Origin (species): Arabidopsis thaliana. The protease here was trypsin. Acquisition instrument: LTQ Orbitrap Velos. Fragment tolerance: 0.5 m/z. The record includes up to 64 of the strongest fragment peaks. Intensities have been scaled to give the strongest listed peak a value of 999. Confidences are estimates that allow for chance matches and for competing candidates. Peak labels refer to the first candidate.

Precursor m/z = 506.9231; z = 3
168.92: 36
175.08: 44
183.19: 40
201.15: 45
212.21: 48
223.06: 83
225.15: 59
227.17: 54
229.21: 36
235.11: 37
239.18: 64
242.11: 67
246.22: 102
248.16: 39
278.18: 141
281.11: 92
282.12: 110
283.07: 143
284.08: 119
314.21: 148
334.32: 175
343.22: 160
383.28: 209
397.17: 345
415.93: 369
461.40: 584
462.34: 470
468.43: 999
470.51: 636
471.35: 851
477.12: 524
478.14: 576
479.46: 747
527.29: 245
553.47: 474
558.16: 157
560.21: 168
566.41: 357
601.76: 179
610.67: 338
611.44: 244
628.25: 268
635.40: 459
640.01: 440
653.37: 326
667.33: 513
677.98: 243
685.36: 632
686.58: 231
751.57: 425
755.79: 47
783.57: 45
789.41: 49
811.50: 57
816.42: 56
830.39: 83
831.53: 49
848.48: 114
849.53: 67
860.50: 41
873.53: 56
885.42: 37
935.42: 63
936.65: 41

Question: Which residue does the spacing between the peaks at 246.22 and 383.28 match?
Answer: Between the peaks lies a gap of 137.06, matching histidine (H), for which the residue mass is 137.06.

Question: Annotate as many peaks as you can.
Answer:
ion	m/z
y2	246.22
y3	383.28
y5	527.29
y6	628.25
y7	685.36
y7++	343.22
y8	848.48
y9	935.42
y9++	468.43
y11++	553.47
y12++	610.67
y13++	667.33
y7-H2O++	334.32
y8-H2O	830.39
y12-H2O++	601.76
b3-H2O	281.11
b3-NH3	282.12
b4-NH3	397.17
b8-H2O	816.42
b14-H2O++	677.98
b12-H2O++ or b12-NH3++	560.21
y8-H2O isotope	831.53
y8 isotope	849.53

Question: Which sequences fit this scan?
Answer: QGLDVASYGTGSHVK
Match confidence: very high, 99%
Other candidates: none in contention